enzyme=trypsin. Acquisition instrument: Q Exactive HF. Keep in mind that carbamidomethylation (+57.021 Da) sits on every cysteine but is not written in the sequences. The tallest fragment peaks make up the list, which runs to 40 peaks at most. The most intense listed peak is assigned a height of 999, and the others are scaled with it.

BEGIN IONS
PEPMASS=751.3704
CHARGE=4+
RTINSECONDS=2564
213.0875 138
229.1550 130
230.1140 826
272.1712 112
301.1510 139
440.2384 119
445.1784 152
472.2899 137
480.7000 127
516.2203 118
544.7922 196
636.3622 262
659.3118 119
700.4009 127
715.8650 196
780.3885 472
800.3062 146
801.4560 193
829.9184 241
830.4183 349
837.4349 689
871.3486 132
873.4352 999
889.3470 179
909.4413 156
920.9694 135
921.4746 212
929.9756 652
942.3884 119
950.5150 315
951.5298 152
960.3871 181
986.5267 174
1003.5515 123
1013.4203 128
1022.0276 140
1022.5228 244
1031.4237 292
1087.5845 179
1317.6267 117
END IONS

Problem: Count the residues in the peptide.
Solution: 29 residues in total.

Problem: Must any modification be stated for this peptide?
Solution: No, none.

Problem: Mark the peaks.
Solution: 440.2384 (y3 +QHR); 636.3622 (y5 +PV); 837.4349 (y8 +GGS); 950.5150 (y9 +L); 1087.5845 (y10 +H); 1317.6267 (y12 +DD); 659.3118 (y12^2+); 715.8650 (y13^2+ +L); 780.3885 (y14^2+ +E); 829.9184 (y15^2+ +V); 873.4352 (y16^2+ +S); 929.9756 (y17^2+ +L); 986.5267 (y18^2+ +I); 1022.0276 (y19^2+ +A); 889.3470 (b9); 960.3871 (b10 +A); 1031.4237 (b11 +A); 920.9694 (y17-H2O^2+); 921.4746 (y17-NH3^2+); 213.0875 (b2-H2O); 800.3062 (b8-H2O); 871.3486 (b9-H2O); 942.3884 (b10-H2O); 1013.4203 (b11-H2O); 830.4183 (y15^2+ isotope); 1022.5228 (y19^2+ isotope)

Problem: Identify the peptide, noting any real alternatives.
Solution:
#1 ETSQDEAGAAAILSVELDDHLGGSPVQHR 0.99

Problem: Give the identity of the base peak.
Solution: At m/z 873.4352 the ion is y16^2+, which denotes the last 16 residues (SVELDDHLGGSPVQHR), charge 2+.

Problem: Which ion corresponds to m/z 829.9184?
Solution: mz=829.9184; ion=y15^2+; description=the last 15 residues (VELDDHLGGSPVQHR), charge 2+

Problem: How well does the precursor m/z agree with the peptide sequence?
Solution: theoretical_mz=751.3667; error=+4.9 ppm.

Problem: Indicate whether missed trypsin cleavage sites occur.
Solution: The peptide contains none.